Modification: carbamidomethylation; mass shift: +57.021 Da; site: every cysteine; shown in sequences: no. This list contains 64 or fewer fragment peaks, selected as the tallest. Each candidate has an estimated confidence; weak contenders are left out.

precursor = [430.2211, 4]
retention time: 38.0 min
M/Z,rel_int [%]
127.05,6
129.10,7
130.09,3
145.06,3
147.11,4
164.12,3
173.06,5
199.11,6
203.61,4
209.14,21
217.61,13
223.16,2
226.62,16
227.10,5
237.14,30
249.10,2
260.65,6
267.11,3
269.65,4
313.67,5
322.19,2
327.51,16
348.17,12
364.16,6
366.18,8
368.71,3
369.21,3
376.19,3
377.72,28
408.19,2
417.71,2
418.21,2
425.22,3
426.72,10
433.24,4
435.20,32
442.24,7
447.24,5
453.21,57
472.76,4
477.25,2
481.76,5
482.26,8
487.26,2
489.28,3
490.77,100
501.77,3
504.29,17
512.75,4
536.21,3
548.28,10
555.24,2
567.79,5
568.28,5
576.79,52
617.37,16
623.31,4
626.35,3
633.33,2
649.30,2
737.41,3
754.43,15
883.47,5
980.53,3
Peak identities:
| m/z | ion |
|---|---|
| 147.11 | y1 +K |
| 504.29 | y4 +SRN |
| 617.37 | y5 +I |
| 754.43 | y6 +H |
| 377.72 | y6++ |
| 883.47 | y7 +E |
| 442.24 | y7++ |
| 980.53 | y8 +P |
| 490.77 | y8++ |
| 327.51 | y8+++ |
| 548.28 | y9++ +D |
| 576.79 | y10++ +G |
| 633.33 | y11++ +I |
| 237.14 | b2 +HV |
| 366.18 | b3 +E |
| 453.21 | b4 +S |
| 623.31 | b6 +IG |
| 129.10 | y1-H2O |
| 130.09 | y1-NH3 |
| 487.26 | y4-NH3 |
| 737.41 | y6-NH3 |
| 368.71 | y6-H2O++ |
| 369.21 | y6-NH3++ |
| 433.24 | y7-H2O++ |
| 481.76 | y8-H2O++ |
| 482.26 | y8-NH3++ |
| 567.79 | y10-H2O++ |
| 568.28 | y10-NH3++ |
| 348.17 | b3-H2O |
| 435.20 | b4-H2O |
| 209.14 | a2 |
| 425.22 | a4 |
| 145.06 | internal-GD-CO |
| 173.06 | internal-GD |
| 249.10 | internal-EH-H2O |
| 267.11 | internal-EH |
| 364.16 | internal-PEH |
| 477.25 | internal-PEHI |
Assignment: HVESIGDPEHISRNK
Match confidence: near certain
Also possible: none found
Precursor error: +0.6 ppm | Share of listed intensity explained: 81% | From protein: Alpha-2-macroglobulin receptor-associated protein (Lrpap1, P55302) | Protein positions: 310-324 | Protein's organism: Mus musculus | Residues whose order the peaks leave open: H1-V2, S12-N14

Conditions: Origin (species): Mus musculus. Sample details: material: primary hepatocytes; genotype: liver-specific Cluh knockout. Proteins were subjected to digestion with trypsin. MS2 spectra: HCD, acquired on Q Exactive.